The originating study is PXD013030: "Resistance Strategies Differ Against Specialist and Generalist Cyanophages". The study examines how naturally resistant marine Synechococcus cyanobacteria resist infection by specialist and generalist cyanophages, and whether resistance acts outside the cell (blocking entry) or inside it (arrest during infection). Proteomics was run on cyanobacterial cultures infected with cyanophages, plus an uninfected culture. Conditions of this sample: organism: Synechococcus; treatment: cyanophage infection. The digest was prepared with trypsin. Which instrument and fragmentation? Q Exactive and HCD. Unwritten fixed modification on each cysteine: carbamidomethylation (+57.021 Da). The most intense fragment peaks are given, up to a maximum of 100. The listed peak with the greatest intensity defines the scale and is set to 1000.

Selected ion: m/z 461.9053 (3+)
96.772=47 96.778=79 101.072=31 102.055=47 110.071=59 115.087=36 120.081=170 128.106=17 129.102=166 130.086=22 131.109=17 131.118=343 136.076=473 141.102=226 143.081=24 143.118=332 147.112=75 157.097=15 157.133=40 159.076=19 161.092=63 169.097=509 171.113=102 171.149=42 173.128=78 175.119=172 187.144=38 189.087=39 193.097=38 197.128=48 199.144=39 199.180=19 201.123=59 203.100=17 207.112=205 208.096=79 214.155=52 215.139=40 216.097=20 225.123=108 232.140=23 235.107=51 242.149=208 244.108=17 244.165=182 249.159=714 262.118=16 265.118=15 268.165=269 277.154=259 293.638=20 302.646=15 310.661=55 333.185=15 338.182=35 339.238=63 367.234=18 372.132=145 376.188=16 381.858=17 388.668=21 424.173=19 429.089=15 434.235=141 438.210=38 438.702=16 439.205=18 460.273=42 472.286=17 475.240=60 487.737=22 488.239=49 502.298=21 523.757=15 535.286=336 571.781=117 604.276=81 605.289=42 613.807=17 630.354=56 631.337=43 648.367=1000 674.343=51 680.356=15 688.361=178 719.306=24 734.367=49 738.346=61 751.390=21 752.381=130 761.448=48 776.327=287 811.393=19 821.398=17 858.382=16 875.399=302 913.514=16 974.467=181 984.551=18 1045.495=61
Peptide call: LQPAVVGDEHYR, 99%
PTMs: none; Formula: C61H94N18O19; Calculated mass: 1382.6943 Da; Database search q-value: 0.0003; Order not shown by the fragments: L1-Q2
Peak assignments: 101.072 is immonium Q, 102.055 is immonium E, 110.071 is immonium H, 136.076 is immonium Y, 175.119 is y1, 214.155 is a2, 225.123 is b2-NH3, 242.149 is b2, 268.165 is internal PAV, 293.638 is y4-H2O^2+, 302.646 is y4^2+, 338.182 is y2, 367.234 is internal PAVV, 388.668 is y6^2+, 438.210 is y7^2+, 475.240 is y3, 487.737 is y8^2+, 523.757 is b10^2+, 571.781 is y10^2+, 604.276 is y4, 605.289 is b11^2+, 648.367 is b7-NH3, 719.306 is y5, 776.327 is y6, 858.382 is y7-NH3, 875.399 is y7, 974.467 is y8, 1045.495 is y9